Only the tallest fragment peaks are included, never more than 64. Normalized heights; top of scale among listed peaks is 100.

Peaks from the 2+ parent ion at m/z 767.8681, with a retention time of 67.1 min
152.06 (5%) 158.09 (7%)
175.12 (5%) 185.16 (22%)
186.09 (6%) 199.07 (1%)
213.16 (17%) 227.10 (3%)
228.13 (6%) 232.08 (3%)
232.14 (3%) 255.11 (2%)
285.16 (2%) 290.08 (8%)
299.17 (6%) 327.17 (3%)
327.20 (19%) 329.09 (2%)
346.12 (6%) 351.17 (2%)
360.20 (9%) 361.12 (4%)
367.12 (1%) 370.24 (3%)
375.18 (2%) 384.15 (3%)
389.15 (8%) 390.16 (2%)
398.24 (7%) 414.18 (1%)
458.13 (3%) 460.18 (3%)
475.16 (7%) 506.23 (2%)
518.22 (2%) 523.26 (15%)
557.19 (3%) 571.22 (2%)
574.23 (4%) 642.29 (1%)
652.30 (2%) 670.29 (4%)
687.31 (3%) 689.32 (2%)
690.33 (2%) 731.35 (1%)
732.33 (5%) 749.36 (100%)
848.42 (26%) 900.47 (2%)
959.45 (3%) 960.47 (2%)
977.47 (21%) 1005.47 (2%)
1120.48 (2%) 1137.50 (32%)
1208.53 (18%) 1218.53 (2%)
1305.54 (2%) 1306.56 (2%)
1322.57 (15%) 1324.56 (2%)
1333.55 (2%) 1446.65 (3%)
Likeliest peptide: VLNAC[Carbamidomethyl]EVPEYGAGR
Confidence: confident
Not ruled out: none found
Mods: carbamidomethylation on C5; Elemental formula: C65H103N19O22S; Theoretical neutral mass: 1533.7246 Da; Mass error: -1.9 ppm; Explained intensity: 87%; Backbone bonds with an ion: 11 of 13; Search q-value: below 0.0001; From protein: Cell division protein FtsA (ftsA, Q5LU55); Observed mass: 1533.722 Da; Residues whose order the peaks leave open: V1-L2, G11-A12
Identified fragments:
- y7, 749.36
- y10, 1137.50
- y8, 848.42
- a2, 185.16
- y9, 977.47
- b3, 327.20
- y11, 1208.53
- b2, 213.16
- y12, 1322.57
- y5, 523.26
- y4, 360.20
- C[Carbamidomethyl]EV internal, 389.15
- C[Carbamidomethyl]E internal, 290.08
- b4, 398.24
- y1-NH3, 158.09
- NAC[Carbamidomethyl]E internal, 475.16
- LN internal, 228.13
- NA internal, 186.09
- LNA internal, 299.17
- NAC[Carbamidomethyl] internal, 346.12
- y1, 175.12
- y7-NH3, 732.33
- b6-NH3, 670.29
- AC[Carbamidomethyl]E internal, 361.12
- b6, 687.31
- y2, 232.14
- AC[Carbamidomethyl] internal, 232.08
- AC[Carbamidomethyl]EV internal, 460.18
- PE internal, 227.10
- y9-H2O, 959.45
- a4, 370.24
- PEY internal, 390.16
- y6, 652.30
- y7^2, 375.18
- PEYGA internal, 518.22
- y5-NH3, 506.23
- y7-H2O, 731.35

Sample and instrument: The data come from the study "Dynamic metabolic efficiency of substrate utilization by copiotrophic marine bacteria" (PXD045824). The study covers Alteromonas macleodii and Ruegeria pomeroyi DSS-3. Sample details: strain: DSS-3; material: cells; medium: glucose + acetate. Peptides were generated by digestion with trypsin. MS used: Orbitrap Fusion.